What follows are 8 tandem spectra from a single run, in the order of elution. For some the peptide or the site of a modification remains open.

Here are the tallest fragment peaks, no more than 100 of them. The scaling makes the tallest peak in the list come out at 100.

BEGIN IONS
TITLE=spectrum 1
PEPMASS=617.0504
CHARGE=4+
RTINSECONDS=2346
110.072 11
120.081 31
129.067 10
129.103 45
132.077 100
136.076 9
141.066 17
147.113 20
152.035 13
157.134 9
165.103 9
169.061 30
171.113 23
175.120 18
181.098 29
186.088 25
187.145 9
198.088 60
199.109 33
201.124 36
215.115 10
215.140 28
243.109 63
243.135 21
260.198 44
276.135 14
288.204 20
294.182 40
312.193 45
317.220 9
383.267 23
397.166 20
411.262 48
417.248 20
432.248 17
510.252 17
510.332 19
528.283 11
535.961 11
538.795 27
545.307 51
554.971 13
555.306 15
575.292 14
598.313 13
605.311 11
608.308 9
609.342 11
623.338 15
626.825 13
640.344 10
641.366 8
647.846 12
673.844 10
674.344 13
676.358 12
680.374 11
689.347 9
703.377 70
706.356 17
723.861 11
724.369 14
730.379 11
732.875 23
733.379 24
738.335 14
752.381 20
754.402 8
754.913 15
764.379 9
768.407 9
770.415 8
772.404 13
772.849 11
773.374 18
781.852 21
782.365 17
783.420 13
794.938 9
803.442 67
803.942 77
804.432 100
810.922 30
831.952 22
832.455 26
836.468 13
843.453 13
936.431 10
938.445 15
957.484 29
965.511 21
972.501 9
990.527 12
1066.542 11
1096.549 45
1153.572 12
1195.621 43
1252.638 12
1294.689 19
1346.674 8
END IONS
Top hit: VC(cam)HLLEGEKT(ph)IDSVTSAQELR [confident, 98%]
Formula: C100H170N29O39PS
Error: +2.3 ppm
Explained intensity: 22%
Cleavages seen: 14 of 20
Fragment assignments: {"110.072": "imm H", "175.120": "y1+", "288.204": "y2+", "397.166": "b3+", "417.248": "y3+", "510.252": "b4+", "528.283": "y4-NH3+", "545.307": "y4+", "575.292": "b10-H3PO4++", "623.338": "b5+", "689.347": "b12-H3PO4++", "703.377": "y6+", "738.335": "b12++", "752.381": "b6+", "764.379": "y13++", "772.849": "b13-H2O++", "781.852": "b13++", "804.432": "y7+", "938.445": "b8+", "990.527": "y9+", "1066.542": "b9+"}

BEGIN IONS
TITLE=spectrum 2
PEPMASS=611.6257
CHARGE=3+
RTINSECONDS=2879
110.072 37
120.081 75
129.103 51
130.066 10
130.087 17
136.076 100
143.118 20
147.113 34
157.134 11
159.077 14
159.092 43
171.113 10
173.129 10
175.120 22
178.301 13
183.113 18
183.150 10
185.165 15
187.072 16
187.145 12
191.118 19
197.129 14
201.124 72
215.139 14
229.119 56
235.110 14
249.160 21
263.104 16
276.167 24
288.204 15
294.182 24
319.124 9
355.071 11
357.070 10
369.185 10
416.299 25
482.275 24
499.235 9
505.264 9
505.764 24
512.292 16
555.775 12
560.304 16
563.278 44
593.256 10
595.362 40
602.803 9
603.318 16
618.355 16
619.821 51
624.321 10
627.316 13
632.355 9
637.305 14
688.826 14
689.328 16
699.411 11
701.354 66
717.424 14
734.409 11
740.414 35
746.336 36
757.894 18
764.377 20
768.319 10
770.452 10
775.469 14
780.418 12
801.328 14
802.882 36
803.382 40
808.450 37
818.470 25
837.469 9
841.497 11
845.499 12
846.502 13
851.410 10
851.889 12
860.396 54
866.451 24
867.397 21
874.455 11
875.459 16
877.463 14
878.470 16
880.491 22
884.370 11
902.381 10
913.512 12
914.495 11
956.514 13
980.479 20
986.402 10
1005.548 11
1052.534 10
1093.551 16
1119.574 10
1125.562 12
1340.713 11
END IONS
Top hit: IDIDY(ph)QKLHDAFFK [confident, 99%]
Formula: C83H122N19O26P
Error: +0.4 ppm
Explained intensity: 37%
Cleavages seen: 11 of 13
Fragment assignments: {"110.072": "imm H", "120.081": "imm F", "129.103": "y1-H2O+", "130.087": "y1-NH3+", "136.076": "imm Y", "147.113": "y1+", "201.124": "a2+", "229.119": "b2+", "294.182": "y2+", "512.292": "y4+", "627.316": "y5+", "688.826": "y10++", "689.328": "y10++ iso1", "746.336": "y11++", "764.377": "y6+", "802.882": "y12++", "803.382": "y12++ iso1", "851.889": "y13-NH3++", "860.396": "y13++", "877.463": "y7+", "878.470": "y7+ iso1", "1005.548": "y8+"}

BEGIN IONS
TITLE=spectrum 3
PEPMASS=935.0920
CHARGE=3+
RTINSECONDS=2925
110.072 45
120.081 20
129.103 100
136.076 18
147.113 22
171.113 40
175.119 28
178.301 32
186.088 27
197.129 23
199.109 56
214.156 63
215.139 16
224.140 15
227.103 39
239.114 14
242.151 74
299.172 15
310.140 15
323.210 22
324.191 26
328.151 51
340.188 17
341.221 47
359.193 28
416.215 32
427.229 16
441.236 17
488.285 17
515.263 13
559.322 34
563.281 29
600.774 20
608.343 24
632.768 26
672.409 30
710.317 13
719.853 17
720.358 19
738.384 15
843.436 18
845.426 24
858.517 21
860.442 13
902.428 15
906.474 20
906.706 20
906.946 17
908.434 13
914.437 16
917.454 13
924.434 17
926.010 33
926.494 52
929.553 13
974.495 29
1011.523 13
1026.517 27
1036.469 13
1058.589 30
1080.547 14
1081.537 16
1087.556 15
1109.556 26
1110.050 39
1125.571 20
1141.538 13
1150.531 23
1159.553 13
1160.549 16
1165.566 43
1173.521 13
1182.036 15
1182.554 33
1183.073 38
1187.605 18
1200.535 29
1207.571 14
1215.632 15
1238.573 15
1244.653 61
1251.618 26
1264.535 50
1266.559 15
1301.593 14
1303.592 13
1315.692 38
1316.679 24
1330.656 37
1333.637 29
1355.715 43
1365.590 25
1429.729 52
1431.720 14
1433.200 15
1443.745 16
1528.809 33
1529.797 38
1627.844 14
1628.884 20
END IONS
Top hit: TPELNLDQFHDKTPY(ph)TIM(ox)FGPDK [confident, 99%]
Formula: C123H184N29O42PS
Error: -2.5 ppm
Explained intensity: 31%
Cleavages seen: 10 of 22
Fragment assignments: {"110.072": "imm H", "120.081": "imm F", "129.103": "y1-H2O+", "136.076": "imm Y", "147.113": "y1+", "171.113": "a2+", "199.109": "b2+", "310.140": "b3-H2O+", "328.151": "b3+", "340.188": "int(PEL)", "341.221": "int(LNL)", "359.193": "y3+", "416.215": "y4+", "441.236": "b4+", "563.281": "y5+", "600.774": "y10-CH4SO++", "632.768": "y10++", "710.317": "y6+", "719.853": "b12++", "720.358": "b12++ iso1", "902.428": "prec-H3PO4+++", "1173.521": "y19-NH3++", "1182.036": "y19++", "1200.535": "y10-CH4SO+", "1238.573": "y20++", "1264.535": "y10+", "1365.590": "y11+"}

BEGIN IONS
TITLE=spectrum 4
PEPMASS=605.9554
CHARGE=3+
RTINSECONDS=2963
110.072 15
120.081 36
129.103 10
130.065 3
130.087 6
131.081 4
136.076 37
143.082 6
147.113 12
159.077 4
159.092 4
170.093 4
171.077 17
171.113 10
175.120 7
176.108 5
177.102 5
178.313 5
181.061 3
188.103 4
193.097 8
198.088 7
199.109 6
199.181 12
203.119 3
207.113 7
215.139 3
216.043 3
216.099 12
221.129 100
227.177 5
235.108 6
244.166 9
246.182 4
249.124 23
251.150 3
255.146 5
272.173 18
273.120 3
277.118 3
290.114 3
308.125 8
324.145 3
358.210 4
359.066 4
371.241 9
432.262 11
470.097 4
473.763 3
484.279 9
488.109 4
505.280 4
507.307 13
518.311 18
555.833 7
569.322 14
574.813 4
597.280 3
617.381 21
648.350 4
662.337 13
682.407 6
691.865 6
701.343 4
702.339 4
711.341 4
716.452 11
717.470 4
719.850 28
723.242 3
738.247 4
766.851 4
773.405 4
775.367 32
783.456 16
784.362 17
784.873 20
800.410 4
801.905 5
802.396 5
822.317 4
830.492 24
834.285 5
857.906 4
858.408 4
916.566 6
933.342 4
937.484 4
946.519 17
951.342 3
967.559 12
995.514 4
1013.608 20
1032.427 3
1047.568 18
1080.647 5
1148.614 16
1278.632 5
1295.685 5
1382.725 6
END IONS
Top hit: TFEDY(ph)LHNVVFVPR [confident, 99%]
Formula: C82H119N20O25P
Error: +2.8 ppm
Explained intensity: 48%
Cleavages seen: 12 of 13
Fragment assignments: {"110.072": "imm H", "120.081": "imm F", "136.076": "imm Y", "175.120": "y1+", "216.043": "imm Y(ph)", "221.129": "a2+", "249.124": "b2+", "251.150": "int(LH)", "255.146": "y2-NH3+", "272.173": "y2+", "277.118": "int(FE)", "359.066": "int(DY(ph))", "371.241": "y3+", "470.097": "int(EDY(ph)-H2O)", "484.279": "y8++", "488.109": "int(EDY(ph))", "518.311": "y4+", "617.381": "y5+", "662.337": "y10++", "711.341": "y11-NH3++", "716.452": "y6+", "719.850": "y11++", "775.367": "y12-H2O++", "830.492": "y7+", "857.906": "y13++", "858.408": "y13++ iso1", "967.559": "y8+"}

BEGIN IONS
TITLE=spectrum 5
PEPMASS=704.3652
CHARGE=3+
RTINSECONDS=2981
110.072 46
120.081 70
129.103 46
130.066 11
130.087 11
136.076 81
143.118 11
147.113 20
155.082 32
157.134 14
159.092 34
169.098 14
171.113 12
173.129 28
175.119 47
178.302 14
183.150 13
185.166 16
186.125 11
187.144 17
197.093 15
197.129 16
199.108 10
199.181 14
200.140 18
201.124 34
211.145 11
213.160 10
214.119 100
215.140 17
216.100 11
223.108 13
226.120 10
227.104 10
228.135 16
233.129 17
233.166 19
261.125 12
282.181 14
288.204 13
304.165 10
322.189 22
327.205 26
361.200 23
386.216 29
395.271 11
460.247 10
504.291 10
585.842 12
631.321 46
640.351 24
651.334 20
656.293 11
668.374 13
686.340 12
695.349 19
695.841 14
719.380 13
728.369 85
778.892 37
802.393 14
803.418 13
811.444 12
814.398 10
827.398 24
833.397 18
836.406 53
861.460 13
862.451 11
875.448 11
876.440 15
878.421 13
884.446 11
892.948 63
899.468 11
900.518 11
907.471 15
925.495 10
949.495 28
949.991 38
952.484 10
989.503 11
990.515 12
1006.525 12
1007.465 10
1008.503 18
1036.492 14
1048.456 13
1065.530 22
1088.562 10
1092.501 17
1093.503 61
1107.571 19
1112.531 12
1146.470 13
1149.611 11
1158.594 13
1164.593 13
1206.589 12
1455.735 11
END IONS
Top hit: unassigned

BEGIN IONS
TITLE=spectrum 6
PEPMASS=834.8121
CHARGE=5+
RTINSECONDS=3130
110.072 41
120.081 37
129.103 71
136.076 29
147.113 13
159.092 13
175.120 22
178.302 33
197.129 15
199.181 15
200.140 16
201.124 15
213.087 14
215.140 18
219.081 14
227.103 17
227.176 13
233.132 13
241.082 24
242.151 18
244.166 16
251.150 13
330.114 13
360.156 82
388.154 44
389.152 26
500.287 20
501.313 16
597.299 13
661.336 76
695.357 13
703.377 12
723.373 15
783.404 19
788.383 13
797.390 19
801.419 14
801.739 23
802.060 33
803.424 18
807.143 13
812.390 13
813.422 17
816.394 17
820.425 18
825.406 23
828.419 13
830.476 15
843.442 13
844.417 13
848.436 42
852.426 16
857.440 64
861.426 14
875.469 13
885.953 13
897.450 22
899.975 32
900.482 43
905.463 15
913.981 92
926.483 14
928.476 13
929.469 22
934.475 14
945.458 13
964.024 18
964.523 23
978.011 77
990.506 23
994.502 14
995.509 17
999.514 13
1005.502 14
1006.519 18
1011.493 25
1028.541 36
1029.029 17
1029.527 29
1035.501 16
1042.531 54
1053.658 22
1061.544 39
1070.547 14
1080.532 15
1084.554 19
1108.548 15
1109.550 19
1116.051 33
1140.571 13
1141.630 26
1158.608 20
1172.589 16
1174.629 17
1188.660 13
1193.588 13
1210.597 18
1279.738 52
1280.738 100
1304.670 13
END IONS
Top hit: SLRPEAENNPGRPPPTLQEM(ox)IQMAAEIADGMAYLN(deam)AKK at M+1 [tentative, 50%] or SLRPEAENNPGRPPPTLQEM(ox)IQMAAEIADGMAYLNAKK at M+2 [doubtful, 25%] or SLRPEAENNPGRPPPTLQEM(ox)IQ(deam)MAAEIADGMAYLNAKK at M+1 [doubtful, 15%]
Fragment assignments for the leading candidate: {"129.103": "y1-H2O+", "136.076": "imm Y", "147.113": "y1+", "201.124": "b2+", "661.336": "b12++", "695.357": "b19+++", "783.404": "b7+", "848.436": "b16-H2O++", "857.440": "b16++", "897.450": "b8+", "905.463": "b17-NH3++", "913.981": "b17++", "978.011": "b18++", "1011.493": "b9+", "1042.531": "b19++", "1108.548": "b10+", "1109.550": "b10+ iso1", "1116.051": "b20++", "1172.589": "b21++"}

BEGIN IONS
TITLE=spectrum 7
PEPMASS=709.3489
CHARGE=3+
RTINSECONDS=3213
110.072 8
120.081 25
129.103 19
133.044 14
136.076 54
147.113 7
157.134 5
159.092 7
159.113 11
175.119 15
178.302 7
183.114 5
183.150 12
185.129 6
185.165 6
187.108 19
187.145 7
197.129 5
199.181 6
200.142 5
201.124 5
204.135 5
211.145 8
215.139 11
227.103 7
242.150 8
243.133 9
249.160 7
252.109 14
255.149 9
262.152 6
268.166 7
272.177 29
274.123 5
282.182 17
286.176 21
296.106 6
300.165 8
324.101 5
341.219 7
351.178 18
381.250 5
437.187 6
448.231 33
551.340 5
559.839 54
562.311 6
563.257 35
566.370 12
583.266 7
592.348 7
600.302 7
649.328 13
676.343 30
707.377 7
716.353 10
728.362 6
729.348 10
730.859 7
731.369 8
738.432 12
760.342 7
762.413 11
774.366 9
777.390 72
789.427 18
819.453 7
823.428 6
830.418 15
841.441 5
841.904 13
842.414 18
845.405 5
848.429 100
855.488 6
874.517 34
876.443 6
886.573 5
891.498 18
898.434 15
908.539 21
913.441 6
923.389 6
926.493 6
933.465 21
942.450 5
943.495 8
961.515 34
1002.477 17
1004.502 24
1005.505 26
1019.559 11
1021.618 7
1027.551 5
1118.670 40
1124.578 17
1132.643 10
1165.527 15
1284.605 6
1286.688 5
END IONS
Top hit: IEKNN(deam)ELC(cam)YLATIDWSR [tentative, 55%] or IEKN(deam)NELC(cam)YLATIDWSR [tentative, 40%]
Fragment assignments for the leading candidate: {"133.044": "imm C(cam)", "136.076": "imm Y", "159.092": "imm W", "175.119": "y1+", "215.139": "a2+", "243.133": "b2+", "262.152": "y2+", "268.166": "int(LAT-H2O)", "286.176": "int(LAT)", "437.187": "int(LC(cam)Y)", "448.231": "y3+", "563.257": "y4+", "583.266": "b9++", "600.302": "b5+", "676.343": "y5+", "729.348": "b6+", "777.390": "y6+", "830.418": "y7-H2O+", "842.414": "b7+", "848.429": "y7+", "942.450": "y15++", "943.495": "y8-H2O+", "961.515": "y8+", "1124.578": "y9+", "1165.527": "b9+", "1284.605": "y10+"}

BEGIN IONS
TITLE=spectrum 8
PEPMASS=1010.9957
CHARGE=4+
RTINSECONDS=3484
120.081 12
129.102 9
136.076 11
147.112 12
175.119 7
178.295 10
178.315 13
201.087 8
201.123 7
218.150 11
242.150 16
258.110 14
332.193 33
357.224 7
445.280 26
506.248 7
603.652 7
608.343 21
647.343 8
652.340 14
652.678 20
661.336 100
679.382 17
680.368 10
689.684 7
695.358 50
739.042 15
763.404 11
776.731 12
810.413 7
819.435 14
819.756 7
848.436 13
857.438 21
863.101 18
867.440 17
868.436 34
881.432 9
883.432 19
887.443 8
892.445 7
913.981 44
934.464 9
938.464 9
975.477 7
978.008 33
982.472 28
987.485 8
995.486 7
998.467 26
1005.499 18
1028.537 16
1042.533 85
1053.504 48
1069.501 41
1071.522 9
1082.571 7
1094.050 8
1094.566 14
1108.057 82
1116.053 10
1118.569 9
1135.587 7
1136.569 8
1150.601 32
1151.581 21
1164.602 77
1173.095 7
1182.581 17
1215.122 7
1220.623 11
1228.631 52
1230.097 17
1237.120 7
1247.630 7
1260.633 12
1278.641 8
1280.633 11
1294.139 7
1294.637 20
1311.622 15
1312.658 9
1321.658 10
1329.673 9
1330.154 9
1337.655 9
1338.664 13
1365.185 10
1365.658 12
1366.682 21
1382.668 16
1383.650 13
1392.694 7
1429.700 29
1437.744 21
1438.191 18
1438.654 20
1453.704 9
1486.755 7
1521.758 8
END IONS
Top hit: SLRPEAENNPGRPPPTLQEMIQMAAEIADGM(ox)AYLNAK at M+1 [confident, 98%]
Formula: C172H279N49O57S3
Explained intensity: 65%
Cleavages seen: 25 of 36
Fragment assignments: {"129.102": "y1-H2O+", "136.076": "imm Y", "147.112": "y1+", "201.087": "int(EA)", "201.123": "b2+", "218.150": "y2+", "242.150": "int(LQ)", "258.110": "int(QE)", "332.193": "y3+", "357.224": "b3+", "445.280": "y4+", "506.248": "b9++", "608.343": "y5+", "652.340": "b18+++", "652.678": "b18+++ iso1", "661.336": "b12++", "679.382": "y6+", "695.358": "b19+++", "739.042": "b20+++", "776.731": "b21+++", "819.435": "y8-CH4SO+", "848.436": "b16-H2O++", "857.438": "b16++", "863.101": "b23+++", "883.432": "y8+", "913.981": "b17++", "934.464": "y9-CH4SO+", "978.008": "b18++", "998.467": "y9+", "1005.499": "y10-CH4SO+", "1042.533": "b19++", "1069.501": "y10+", "1108.057": "b20++", "1164.602": "b21++", "1182.581": "y11+", "1228.631": "b22++", "1247.630": "y12-CH4SO+", "1280.633": "y35+++", "1294.139": "b23++", "1294.637": "b23++ iso1", "1311.622": "y12+", "1321.658": "b12+", "1329.673": "b24++", "1365.185": "b25++", "1365.658": "y13-NH3+", "1382.668": "y13+", "1429.700": "b26++", "1438.191": "y26++", "1453.704": "y14+", "1521.758": "b28++"}

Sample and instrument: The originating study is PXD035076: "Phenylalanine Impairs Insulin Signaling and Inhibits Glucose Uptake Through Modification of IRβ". The biological source of the sample is Homo sapiens. FLAG-tagged insulin receptor expressed in HepG2 cells, anti-FLAG magnetic bead pulldown, on-bead trypsin digestion; data-dependent LC-MS/MS on Orbitrap Fusion Lumos with HCD, compared against synthetic standard peptides. Recorded for this sample: strain: HepG2; material: cells; genotype: ectopic expression of FLAG-tagged insulin receptor; extract: anti-FLAG immunoprecipitation of insulin receptor, on-bead trypsin digest. Proteolysis was carried out with trypsin. Peptides were fragmented with HCD and the spectra were recorded on Orbitrap Fusion Lumos.